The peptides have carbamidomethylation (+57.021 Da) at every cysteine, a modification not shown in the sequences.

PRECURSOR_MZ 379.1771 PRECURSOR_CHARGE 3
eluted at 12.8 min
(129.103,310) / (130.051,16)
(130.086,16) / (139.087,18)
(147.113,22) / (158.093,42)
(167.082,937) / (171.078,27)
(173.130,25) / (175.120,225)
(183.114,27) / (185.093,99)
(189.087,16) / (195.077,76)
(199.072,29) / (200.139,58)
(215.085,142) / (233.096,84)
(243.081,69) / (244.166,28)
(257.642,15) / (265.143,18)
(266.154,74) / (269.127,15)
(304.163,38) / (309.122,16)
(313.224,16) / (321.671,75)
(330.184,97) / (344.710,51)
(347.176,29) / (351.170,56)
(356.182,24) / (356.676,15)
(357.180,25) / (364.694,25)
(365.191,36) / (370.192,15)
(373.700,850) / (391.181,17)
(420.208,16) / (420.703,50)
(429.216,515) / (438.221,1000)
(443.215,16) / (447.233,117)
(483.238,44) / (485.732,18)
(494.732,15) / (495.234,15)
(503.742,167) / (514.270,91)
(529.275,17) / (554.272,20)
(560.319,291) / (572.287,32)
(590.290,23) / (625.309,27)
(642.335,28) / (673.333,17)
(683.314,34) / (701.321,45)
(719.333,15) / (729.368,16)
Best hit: EMESQRAER
Match confidence: 0.99
Chemical formula: C43H74N16O18S | Bonds covered: 7 of 8 | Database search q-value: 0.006 | Residues the ladder does not order: R6-A7
Peak labels: y1-17 (158.093), y1 (175.120), a2 (233.096), b2-18 (243.081), y4-17^2+ (257.642), y4^2+ (266.154), y2 (304.163), y5-17^2+ (321.671), y5^2+ (330.184), y6-18^2+ (364.694), y6-17^2+ (365.191), y6^2+ (373.700), y7-18^2+ (429.216), y7^2+ (438.221), y8-18^2+ (494.732), y8-18^2+ 13C (495.234), y8^2+ (503.742), y4-17 (514.270), y5-17 (642.335), y6-17 (729.368)

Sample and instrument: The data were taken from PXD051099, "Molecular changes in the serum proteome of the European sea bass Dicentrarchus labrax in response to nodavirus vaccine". Material from Dicentrarchus labrax was analysed. Sample conditions: material: blood serum. The sample was digested using trypsin. Data were collected on Orbitrap Exploris 480.